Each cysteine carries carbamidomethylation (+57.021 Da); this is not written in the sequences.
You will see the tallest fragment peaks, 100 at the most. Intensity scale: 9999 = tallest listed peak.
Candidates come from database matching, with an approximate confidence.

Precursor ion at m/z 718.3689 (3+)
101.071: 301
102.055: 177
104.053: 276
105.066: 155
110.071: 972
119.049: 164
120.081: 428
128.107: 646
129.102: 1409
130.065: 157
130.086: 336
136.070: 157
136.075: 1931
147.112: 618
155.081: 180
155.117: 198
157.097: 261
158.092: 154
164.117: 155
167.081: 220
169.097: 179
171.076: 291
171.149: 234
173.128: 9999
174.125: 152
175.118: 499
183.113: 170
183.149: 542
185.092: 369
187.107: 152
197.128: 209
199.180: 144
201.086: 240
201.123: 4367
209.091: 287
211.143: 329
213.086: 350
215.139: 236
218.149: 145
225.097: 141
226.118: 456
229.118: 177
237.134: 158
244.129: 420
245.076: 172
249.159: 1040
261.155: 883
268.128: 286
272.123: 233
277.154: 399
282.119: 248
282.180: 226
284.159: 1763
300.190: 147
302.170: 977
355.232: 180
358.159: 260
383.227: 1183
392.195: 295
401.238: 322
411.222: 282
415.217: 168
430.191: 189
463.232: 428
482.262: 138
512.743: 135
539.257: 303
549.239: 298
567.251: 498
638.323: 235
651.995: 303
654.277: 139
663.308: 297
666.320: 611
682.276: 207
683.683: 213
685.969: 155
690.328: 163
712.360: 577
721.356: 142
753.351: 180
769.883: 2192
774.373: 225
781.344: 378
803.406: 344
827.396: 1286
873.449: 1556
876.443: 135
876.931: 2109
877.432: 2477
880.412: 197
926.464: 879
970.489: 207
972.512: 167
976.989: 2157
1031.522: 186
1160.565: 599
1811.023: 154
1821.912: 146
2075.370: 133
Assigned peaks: 147.112 = y1 | 261.155 = y2 | 392.195 = y3 | 463.232 = y4 | 663.308 = y6 | 873.449 = y8 | 972.512 = y9 | 721.356 = y14(2+) | 769.883 = y15(2+) | 827.396 = y16(2+) | 876.931 = y17(2+) | 926.464 = y18(2+) | 976.989 = y19(2+) | 201.123 = b2 | 302.170 = b3 | 401.238 = b4 | 129.102 = y1-18 | 130.086 = y1-17 | 244.129 = y2-17 | 183.113 = b2-18 | 284.159 = b3-18 | 383.227 = b4-18 | 173.128 = a2 | 712.360 = parent-18(3+) | 157.097 = int(PS-28) | 167.081 = int(PS-18) | 183.149 = int(PI-28) | 185.092 = int(PS) | 197.128 = int(VP) | 201.086 = int(AE) | 211.143 = int(PI) | 213.086 = int(DP) | 215.139 = int(IT) | 225.097 = int(SH) | 237.134 = int(HV) | 272.123 = int(AEA) | 282.119 = int(GSH) | 282.180 = int(PIA) | 300.190 = int(TVV) | 411.222 = int(VVDP) | 415.217 = int(TVVD) | 430.191 = int(PSTGS) | 482.262 = int(PIAEA) | 567.251 = int(PSTGSH) | 102.055 = immonium E | 104.053 = immonium M | 110.071 = immonium H | 877.432 = y17(2+) isotope
Sequences that fit:
  SITVVDPSTGSHVPIAEAMNK (secure, 99%)
PTMs: none; Elemental formula: C92H153N25O32S; Monoisotopic mass: 2152.0834 Da; Share of listed intensity explained: 74%; Source protein: Calponin-homology (CH) domain-containing protein (Bm7639, A0A4E9FH07); Protein's organism: Brugia malayi; Observed mass: 2152.085 Da; Residues whose order the peaks leave open: S1-I2, S8-H12, P14-I15, A16-E17

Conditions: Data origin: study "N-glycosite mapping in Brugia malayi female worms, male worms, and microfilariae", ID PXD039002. The specimen is from Brugia malayi. Experimental condition: material: whole worms; time: adult male; treatment: PNGase F deglycosylation in 18O water; extract: total tryptic peptides (no enrichment). The protein sample was treated with trypsin for digestion. Recorded on Q Exactive.